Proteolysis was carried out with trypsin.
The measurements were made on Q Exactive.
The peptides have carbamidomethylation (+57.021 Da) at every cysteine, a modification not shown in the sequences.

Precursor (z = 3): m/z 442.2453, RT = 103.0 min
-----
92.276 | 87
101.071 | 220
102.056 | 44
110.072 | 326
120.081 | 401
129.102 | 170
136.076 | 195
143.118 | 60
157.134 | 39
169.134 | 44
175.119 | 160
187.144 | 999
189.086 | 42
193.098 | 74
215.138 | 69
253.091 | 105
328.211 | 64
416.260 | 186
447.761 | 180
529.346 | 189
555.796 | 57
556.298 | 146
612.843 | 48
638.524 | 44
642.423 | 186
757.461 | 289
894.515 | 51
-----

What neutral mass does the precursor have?
Result 1323.714 Da; calc: (m/z − 1.00728) × 3.

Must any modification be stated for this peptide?
No modification to report.

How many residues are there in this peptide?
11 residues.

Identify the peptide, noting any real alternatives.
TLSEHDILLQR
Probability correct: 99%
Could also be: n/a

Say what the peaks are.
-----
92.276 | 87 unassigned
101.071 | 220 imm(Q)
102.056 | 44 imm(E)
110.072 | 326 imm(H)
120.081 | 401 unassigned
129.102 | 170 unassigned
136.076 | 195 unassigned
143.118 | 60 unassigned
157.134 | 39 unassigned
169.134 | 44 unassigned
175.119 | 160 y1+
187.144 | 999 a2+
189.086 | 42 unassigned
193.098 | 74 unassigned
215.138 | 69 b2+
253.091 | 105 int. HD
328.211 | 64 unassigned
416.260 | 186 y3+
447.761 | 180 y7++
529.346 | 189 y4+
555.796 | 57 y9++
556.298 | 146 unassigned
612.843 | 48 unassigned
638.524 | 44 unassigned
642.423 | 186 y5+
757.461 | 289 y6+
894.515 | 51 y7+
-----

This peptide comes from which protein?
phosphoenolpyruvate carboxylase (PEPC2, W8VLS4, Thalassiosira pseudonana), residues 972 to 982; the same sequence is also encoded elsewhere (other genes: 1).

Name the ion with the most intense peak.
The signal at m/z 187.144 corresponds to a2+, namely the first 2 residues (TL), charge 1+, minus CO.

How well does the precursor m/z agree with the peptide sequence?
Theoretical m/z = 442.2455, thus error = -0.4 ppm.

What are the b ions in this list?
b2.